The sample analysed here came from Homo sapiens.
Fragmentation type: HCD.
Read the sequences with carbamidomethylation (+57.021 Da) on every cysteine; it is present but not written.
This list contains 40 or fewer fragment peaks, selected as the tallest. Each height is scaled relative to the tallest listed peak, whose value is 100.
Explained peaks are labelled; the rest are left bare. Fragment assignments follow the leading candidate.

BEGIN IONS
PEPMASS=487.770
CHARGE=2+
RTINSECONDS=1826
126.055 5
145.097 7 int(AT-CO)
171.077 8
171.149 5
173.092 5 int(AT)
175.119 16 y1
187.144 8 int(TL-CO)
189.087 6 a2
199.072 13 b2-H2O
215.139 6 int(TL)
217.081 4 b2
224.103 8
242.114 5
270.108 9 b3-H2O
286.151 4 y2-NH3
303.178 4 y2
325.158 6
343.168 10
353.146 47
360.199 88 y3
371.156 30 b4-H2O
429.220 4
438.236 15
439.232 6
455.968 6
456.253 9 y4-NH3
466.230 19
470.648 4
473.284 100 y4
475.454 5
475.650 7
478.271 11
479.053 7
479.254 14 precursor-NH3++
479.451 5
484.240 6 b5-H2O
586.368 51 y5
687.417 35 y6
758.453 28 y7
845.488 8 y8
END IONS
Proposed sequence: Q(deam)SATLLGQR (prob. 99%)
Formula: C40H71N13O15 | Bond coverage: 8 of 8 | Organism: Homo sapiens | Precursor neutral mass: 973.525 Da